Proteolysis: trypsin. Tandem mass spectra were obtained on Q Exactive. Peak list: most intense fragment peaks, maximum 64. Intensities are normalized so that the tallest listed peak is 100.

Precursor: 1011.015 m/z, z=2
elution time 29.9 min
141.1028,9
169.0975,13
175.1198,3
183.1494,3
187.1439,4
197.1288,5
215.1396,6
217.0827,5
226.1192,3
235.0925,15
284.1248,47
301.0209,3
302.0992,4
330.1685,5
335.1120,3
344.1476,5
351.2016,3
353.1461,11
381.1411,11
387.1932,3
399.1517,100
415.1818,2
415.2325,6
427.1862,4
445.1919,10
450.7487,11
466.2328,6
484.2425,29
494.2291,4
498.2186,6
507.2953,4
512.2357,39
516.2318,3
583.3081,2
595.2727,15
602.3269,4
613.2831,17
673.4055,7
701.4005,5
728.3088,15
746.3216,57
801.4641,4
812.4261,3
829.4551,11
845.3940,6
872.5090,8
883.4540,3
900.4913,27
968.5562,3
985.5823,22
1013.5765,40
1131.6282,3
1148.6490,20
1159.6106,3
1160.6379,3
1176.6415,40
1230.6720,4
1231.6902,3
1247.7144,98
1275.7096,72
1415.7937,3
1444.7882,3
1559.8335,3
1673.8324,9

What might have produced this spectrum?
RGSITSVQAIYVPADDLTD (0.99)

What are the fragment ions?
217.0827: y(2)-H2O | 235.0925: y(2) | 284.1248: int. PAD | 302.0992: int. ADD | 330.1685: y(3)-H2O | 344.1476: int. DDL | 399.1517: int. PADD | 415.1818: int. ADDL | 445.1919: y(4)-H2O | 450.7487: b(9)(2+) | 507.2953: b(10)(2+) | 512.2357: int. PADDL | 602.3269: b(6) | 613.2831: int. PADDLT | 673.4055: a(7) | 701.4005: b(7) | 728.3088: y(7)-H2O | 746.3216: y(7) | 801.4641: a(8) | 812.4261: b(8)-NH3 | 829.4551: b(8) | 845.3940: y(8) | 900.4913: b(9) | 985.5823: a(10) | 1013.5765: b(10) | 1148.6490: a(11) | 1159.6106: b(11)-NH3 | 1176.6415: b(11) | 1247.7144: a(12) | 1275.7096: b(12)

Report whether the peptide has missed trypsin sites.
1 missed, following R1.

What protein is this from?
ATP synthase subunit beta (atpD, A0A0K2G7Z8), residues 304 to 322.

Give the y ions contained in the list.
y2, y7 and y8.

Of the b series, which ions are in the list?
b6, b7, b8, b9, b10, b11 and b12.